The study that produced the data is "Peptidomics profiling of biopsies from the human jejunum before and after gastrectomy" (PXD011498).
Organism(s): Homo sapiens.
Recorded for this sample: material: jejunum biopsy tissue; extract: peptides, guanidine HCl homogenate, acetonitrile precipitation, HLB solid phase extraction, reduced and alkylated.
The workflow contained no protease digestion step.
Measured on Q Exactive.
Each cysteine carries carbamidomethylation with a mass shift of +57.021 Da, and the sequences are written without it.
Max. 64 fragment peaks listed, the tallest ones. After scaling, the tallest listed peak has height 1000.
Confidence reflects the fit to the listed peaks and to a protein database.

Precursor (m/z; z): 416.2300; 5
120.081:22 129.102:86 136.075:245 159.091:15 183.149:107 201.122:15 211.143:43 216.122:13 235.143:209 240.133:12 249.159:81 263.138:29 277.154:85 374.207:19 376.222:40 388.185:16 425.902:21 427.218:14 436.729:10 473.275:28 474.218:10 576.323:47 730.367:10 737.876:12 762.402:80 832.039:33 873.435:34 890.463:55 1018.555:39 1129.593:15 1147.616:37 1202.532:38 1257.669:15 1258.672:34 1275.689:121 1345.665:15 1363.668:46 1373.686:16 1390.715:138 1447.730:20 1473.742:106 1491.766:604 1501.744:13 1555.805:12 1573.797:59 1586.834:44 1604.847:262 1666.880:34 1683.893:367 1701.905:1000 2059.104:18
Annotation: 576.323 y4, 762.402 y5 +W, 890.463 y6 +Q, 1018.555 y7 +K, 1275.689 y9 +KE, 425.902 y9³⁺, 1390.715 y10 +D, 1491.766 y11 +T, 1604.847 y12 +L, 1701.905 y13 +P, 277.154 b2 +IY, 376.222 b3 +V, 473.275 b4 +P, 129.102 y1-H2O, 873.435 y6-NH3, 436.729 y6-H2O²⁺, 1129.593 y8-H2O, 1258.672 y9-NH3, 1373.686 y10-NH3, 737.876 y11-NH3²⁺, 1586.834 y12-H2O, 1683.893 y13-H2O, 249.159 a2, 183.149 PL-CO internal, 211.143 PL internal, 235.143 YV-CO internal, 263.138 YV internal, 427.218 PLTD internal, 474.218 TDKE internal, 136.075 imm. Y, 159.091 imm. W
ID: IYVPLTDKEKQWSRWK [almost certain]
Mods: none
Formula: C98H149N25O25
Share of listed intensity explained: 88%
Backbone bonds with an ion: 10 of 15
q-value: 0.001
Protein: Protein-L-isoaspartate(D-aspartate) O-methyltransferase (PCMT1, P22061)
Protein's organism: Homo sapiens
Precursor neutral mass: 2076.114 Da
Stretches of unproven order: I1-Y2, K8-E9, S13-K16